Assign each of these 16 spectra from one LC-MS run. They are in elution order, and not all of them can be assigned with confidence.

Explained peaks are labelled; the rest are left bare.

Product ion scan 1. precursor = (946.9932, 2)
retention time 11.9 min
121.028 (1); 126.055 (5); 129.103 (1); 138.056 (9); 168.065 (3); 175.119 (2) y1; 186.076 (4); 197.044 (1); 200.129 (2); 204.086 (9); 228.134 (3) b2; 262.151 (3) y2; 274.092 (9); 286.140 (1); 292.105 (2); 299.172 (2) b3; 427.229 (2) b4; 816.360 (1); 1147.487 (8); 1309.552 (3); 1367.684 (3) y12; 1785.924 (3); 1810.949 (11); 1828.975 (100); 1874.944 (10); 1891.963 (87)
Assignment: NLAQVPAHAVM[Oxidation]TRPESR (confidence 75%); else NLAQVP[Oxidation]AHAVMTRPESR (confidence 5%); else NLAQVPAHAVMTRP[Oxidation]ESR (confidence 5%)
The doubt is over which residue is modified.

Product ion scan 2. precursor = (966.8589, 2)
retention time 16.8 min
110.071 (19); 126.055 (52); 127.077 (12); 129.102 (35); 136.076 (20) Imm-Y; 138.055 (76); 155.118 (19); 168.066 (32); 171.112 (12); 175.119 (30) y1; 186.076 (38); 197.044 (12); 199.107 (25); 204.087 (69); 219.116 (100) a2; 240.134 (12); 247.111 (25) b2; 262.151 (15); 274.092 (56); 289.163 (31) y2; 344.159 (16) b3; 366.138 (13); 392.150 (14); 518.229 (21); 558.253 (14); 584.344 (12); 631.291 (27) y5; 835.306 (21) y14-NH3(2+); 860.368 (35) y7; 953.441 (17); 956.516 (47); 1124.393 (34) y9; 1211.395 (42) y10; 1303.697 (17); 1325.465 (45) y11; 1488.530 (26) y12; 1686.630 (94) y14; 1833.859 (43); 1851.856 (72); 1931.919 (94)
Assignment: M[Oxidation]VPTYNSC[Methylthio]N[Deamidated]NN[Deamidated]NNNNR (confidence 55%); else M[Oxidation]VPTYNSC[Methylthio]N[Deamidated]N[Deamidated]NNNNNR (confidence 15%); else M[Oxidation]VPTYNSC[Methylthio]N[Deamidated]NNNNN[Deamidated]NR (confidence 15%); else M[Oxidation]VPTYNSC[Methylthio]N[Deamidated]NNNN[Deamidated]NNR (confidence 10%)
The doubt is over which residue is modified.

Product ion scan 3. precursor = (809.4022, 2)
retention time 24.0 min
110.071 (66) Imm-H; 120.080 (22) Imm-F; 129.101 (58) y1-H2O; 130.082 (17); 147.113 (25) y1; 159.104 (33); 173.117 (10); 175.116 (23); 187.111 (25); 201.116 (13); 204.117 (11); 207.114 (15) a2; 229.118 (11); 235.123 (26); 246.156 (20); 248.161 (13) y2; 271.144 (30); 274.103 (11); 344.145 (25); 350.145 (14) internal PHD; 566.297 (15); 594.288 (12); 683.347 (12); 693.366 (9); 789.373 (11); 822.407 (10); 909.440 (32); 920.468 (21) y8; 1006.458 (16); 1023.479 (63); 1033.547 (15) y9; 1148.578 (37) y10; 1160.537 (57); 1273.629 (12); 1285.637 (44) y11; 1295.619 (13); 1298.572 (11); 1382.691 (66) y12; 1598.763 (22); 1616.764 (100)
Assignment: SFPHDITQQSDLTK picked at isotope +1 (confidence 99%)
Formula: C70H109N19O25
Bond coverage: 7 of 13

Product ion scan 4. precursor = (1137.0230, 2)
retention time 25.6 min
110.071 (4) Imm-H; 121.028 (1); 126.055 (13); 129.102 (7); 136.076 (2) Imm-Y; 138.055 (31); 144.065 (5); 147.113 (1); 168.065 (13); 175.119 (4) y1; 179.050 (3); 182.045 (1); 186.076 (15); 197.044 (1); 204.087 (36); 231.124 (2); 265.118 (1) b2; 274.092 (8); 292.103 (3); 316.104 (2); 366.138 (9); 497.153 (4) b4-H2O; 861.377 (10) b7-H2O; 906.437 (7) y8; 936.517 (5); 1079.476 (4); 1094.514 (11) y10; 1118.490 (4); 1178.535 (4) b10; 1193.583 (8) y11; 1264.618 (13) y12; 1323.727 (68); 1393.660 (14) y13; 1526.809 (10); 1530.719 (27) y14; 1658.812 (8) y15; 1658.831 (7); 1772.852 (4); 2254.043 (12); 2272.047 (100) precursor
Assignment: YTC[Methylthio]TVKHEAVSTPMSESISR picked at isotope +1 (confidence 90%)
Formula: C94H154N26O33S3
Bond coverage: 9 of 19

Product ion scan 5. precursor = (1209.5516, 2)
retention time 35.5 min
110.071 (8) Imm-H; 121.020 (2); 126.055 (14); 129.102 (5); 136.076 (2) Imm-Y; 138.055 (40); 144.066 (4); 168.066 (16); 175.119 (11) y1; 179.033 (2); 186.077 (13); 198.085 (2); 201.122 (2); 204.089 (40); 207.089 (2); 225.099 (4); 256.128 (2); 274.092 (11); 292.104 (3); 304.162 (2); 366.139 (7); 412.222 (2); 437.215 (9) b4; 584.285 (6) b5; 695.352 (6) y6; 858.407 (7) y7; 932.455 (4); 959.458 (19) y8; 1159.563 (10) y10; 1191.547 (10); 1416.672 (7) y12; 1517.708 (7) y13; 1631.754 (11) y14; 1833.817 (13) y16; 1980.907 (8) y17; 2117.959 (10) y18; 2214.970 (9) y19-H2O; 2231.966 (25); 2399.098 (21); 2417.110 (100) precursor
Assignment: LAN[Deamidated]HFSDNTQETVTYSASQFR picked at isotope +1 (confidence 90%)
Formula: C104H153N29O38
Bond coverage: 11 of 20

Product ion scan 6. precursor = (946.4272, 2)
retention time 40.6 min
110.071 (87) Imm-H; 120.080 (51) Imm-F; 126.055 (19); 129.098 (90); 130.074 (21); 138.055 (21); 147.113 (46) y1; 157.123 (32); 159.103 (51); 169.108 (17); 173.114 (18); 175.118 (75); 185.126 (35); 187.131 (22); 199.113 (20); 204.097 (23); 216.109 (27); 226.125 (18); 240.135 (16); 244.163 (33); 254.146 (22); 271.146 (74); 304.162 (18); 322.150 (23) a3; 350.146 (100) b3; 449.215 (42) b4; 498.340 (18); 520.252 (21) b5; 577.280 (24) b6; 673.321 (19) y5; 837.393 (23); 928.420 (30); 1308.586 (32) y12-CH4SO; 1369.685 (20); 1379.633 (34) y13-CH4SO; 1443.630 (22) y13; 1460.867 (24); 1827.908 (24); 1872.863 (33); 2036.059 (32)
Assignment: [Delta:H(2)C(2)]-EGHVAGFGM[Oxidation]GAYFEYSK (confidence 40%)

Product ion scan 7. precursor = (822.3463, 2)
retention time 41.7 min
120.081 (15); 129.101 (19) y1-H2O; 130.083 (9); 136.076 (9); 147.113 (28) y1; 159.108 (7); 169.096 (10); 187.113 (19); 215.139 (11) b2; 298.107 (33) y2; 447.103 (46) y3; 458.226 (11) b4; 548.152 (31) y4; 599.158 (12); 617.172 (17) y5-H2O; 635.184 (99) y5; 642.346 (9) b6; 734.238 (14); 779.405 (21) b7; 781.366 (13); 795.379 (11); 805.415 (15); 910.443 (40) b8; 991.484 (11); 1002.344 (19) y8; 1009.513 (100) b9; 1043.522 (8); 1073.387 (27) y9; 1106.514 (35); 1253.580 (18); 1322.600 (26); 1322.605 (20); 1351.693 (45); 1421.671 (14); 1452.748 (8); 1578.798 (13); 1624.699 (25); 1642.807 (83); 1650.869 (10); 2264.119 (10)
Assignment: ITDQIAHMVSTC[Methylthio]C[Trioxidation]K (confidence 90%)
Formula: C64H110N18O24S4
Precursor mass error: -2.6 ppm
Bond coverage: 11 of 13

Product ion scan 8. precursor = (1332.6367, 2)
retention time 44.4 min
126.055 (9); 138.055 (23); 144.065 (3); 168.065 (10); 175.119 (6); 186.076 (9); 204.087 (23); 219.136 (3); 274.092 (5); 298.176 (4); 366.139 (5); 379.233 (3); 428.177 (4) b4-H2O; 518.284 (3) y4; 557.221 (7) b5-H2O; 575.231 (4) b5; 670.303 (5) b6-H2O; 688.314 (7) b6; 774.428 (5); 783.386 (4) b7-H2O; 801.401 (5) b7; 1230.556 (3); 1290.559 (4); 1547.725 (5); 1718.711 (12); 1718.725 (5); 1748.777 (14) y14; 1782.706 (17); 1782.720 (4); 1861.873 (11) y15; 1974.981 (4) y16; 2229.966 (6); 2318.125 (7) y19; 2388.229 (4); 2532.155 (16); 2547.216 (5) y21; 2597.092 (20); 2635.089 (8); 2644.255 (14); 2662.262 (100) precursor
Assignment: DTQTELLLSDEEEQREVEIEEK picked at isotope +2 (confidence 90%)
Formula: C110H180N28O48
Bond coverage: 7 of 21

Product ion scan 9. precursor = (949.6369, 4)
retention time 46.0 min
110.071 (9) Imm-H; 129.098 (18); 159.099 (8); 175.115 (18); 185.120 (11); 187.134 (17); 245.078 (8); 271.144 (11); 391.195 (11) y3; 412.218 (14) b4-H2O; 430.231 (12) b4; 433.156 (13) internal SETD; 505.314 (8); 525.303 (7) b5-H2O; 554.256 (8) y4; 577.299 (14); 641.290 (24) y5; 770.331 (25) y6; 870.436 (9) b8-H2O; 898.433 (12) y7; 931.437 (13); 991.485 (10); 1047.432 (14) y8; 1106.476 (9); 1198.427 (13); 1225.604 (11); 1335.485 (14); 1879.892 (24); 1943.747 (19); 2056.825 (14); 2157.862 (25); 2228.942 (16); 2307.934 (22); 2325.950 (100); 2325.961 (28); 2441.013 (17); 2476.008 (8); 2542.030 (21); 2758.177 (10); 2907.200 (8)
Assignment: LTNTIDETC[Methylthio]SETDPATINEHIDHC[Methylthio]C[Methylthio]KESYSER picked at isotope +3 (confidence 45%); else LTNTIDETC[Methylthio]SETDPATIN[Deamidated]EHIDHC[Methylthio]C[Methylthio]KESYSER picked at isotope +2 (confidence 15%)
Deamidation and a 13C precursor both add about 1 Da.

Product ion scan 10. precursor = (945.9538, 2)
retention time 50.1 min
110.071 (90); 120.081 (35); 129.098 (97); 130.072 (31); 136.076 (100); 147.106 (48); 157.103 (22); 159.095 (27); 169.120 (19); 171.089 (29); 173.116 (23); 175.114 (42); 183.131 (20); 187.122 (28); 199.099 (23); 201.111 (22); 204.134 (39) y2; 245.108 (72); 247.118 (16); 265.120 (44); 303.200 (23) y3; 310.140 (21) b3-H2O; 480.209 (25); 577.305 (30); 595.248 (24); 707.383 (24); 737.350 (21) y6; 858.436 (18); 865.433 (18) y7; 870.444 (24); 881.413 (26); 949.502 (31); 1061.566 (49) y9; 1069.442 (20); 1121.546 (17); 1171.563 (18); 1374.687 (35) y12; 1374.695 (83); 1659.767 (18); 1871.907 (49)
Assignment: EPTSTPTDPVKWC[Methylthio]VVGK picked at isotope +1 (confidence 90%)
Formula: C83H132N20O26S2
Bond coverage: 6 of 16

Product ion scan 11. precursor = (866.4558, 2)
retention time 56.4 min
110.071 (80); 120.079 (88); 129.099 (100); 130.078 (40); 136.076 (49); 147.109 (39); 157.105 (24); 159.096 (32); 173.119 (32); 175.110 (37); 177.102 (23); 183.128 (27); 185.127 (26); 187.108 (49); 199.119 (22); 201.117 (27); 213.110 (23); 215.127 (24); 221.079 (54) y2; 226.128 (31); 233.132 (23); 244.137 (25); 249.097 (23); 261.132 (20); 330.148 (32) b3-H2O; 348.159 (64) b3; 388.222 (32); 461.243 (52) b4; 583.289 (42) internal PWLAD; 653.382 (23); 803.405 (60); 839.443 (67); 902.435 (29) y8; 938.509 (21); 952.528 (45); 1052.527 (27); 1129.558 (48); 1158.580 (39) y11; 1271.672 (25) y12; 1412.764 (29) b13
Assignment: VTM[Oxidation]IIGAKPWLADVSD (confidence 90%)
Formula: C78H126N18O24S
Precursor mass error: +3.3 ppm
Bond coverage: 6 of 15

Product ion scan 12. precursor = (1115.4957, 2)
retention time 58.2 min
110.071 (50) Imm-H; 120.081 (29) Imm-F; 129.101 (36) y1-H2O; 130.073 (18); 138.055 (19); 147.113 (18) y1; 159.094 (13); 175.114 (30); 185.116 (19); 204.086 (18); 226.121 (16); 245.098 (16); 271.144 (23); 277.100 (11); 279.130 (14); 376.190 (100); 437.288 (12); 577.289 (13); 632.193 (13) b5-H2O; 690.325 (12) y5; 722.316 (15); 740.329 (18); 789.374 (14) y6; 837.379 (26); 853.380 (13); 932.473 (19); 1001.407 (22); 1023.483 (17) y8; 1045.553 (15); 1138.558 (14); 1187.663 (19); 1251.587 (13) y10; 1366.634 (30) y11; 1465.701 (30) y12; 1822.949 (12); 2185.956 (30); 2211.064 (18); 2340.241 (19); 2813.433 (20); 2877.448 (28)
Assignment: EM[Oxidation]EEDIVDLDSFVDQHYK picked at isotope +2 (confidence 90%)
Formula: C96H142N22O37S
Bond coverage: 7 of 17

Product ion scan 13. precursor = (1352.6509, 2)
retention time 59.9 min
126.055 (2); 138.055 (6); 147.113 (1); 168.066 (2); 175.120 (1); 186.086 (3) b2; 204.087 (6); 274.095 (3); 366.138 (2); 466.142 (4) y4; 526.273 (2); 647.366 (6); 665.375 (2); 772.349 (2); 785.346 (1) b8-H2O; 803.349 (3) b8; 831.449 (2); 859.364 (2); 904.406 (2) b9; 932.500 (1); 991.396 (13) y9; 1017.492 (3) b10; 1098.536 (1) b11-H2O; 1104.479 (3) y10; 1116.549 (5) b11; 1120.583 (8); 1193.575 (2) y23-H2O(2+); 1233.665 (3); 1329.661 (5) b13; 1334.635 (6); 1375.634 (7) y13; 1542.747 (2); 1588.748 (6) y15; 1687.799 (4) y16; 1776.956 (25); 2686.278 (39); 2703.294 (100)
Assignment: NADSTGKQ[Deamidated]TLVNVGLTLPDKANPC[Methylthio]SN (confidence 65%); else N[Deamidated]ADSTGKQTLVNVGLTLPDKANPC[Methylthio]SN (confidence 20%)
The doubt is over which residue is modified.

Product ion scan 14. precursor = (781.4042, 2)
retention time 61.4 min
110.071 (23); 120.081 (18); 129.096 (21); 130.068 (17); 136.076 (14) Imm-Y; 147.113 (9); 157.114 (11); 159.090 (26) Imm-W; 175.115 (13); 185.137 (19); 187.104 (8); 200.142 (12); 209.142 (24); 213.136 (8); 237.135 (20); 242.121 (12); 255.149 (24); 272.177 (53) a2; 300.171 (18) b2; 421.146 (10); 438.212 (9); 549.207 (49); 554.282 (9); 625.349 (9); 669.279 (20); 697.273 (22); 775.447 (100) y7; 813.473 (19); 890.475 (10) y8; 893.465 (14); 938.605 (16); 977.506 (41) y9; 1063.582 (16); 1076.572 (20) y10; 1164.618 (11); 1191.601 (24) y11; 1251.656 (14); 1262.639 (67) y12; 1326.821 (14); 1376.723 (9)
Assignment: WLADVSDPLYVAGR (confidence 90%)
Formula: C72H108N18O21
Precursor mass error: +0.1 ppm
Bond coverage: 6 of 13

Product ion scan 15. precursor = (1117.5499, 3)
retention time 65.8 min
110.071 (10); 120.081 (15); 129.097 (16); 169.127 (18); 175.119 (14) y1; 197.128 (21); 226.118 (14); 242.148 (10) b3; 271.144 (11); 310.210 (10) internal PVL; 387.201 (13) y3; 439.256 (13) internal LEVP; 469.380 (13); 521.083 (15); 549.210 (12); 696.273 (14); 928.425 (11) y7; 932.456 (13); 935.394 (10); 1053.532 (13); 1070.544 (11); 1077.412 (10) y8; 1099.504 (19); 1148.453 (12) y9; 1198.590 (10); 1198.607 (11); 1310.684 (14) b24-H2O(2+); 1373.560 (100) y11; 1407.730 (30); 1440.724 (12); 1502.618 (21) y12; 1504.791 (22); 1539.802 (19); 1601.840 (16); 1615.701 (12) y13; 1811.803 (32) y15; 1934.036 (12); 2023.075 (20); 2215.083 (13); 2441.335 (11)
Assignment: AIGESN[Deamidated]KKLQQLEVPVLEPQAC[Methylthio]SQYYPDR (confidence 45%); else AIGESNKKLQQLEVPVLEPQAC[Methylthio]SQYYPDR picked at isotope +1 (confidence 20%); else AIGESNKKLQQ[Deamidated]LEVPVLEPQAC[Methylthio]SQYYPDR (confidence 10%); else AIGESNKKLQ[Deamidated]QLEVPVLEPQAC[Methylthio]SQYYPDR (confidence 10%)
Deamidation and a 13C precursor both add about 1 Da.

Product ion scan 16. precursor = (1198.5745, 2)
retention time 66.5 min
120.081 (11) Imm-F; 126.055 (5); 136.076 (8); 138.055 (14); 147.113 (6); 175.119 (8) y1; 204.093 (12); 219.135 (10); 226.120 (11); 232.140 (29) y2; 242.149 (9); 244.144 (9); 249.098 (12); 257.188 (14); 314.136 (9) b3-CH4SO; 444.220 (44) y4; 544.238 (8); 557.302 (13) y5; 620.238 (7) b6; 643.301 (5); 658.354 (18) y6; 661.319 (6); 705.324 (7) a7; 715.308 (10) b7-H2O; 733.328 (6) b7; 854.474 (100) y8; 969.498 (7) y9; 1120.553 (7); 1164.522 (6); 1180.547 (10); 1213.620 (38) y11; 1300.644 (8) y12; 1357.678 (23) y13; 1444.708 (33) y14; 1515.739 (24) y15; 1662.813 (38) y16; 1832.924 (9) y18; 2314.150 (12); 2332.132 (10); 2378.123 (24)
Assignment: M[Oxidation]TEGQGIFASGSPFDPVTLPDGR picked at isotope +1 (confidence 99%)
Formula: C104H159N27O36S
Bond coverage: 15 of 22

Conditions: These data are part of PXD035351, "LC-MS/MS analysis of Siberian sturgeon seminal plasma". Origin (species): Acipenser baerii. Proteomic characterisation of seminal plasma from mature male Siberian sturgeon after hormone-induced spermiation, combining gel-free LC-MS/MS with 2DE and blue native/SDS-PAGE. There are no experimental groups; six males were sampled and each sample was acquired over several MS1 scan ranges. Conditions of this sample: material: seminal plasma; treatment: LH-RH injection. Digestion was done with trypsin. Recorded on Orbitrap Exploris 480.